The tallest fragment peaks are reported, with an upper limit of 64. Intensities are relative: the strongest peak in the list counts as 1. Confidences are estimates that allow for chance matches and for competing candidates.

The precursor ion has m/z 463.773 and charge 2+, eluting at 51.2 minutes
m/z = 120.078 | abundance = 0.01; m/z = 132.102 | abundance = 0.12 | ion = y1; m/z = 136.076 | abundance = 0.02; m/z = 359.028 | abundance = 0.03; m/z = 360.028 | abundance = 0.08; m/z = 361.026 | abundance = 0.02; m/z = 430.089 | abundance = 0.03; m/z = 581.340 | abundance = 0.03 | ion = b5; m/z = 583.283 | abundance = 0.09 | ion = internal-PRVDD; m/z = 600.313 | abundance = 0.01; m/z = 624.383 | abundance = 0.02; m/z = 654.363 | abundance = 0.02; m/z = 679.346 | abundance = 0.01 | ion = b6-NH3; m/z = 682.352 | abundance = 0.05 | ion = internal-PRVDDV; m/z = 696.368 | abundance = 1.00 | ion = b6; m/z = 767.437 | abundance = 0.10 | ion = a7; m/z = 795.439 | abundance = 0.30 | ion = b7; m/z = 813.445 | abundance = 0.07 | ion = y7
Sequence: LPRVDDVL - 0.98
PTMs: none; Share of listed intensity explained: 88%; Backbone bonds with an ion: 4 of 7; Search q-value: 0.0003; Taxon: Homo sapiens; Precursor neutral mass: 925.531 Da; Order taken from the database: P2-D5

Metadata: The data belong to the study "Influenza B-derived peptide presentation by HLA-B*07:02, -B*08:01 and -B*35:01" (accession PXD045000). Species of origin: Homo sapiens. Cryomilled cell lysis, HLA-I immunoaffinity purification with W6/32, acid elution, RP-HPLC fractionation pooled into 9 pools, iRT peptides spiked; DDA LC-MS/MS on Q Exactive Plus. Experimental condition: strain: C1R.B*35:01; material: B-lymphoblastoid cells; genotype: transfected with HLA-B*35:01; treatment: uninfected; extract: HLA class I peptides immunopurified with W6/32 antibody; fraction: pool 1. Take into account that no protease digestion was applied to these peptides.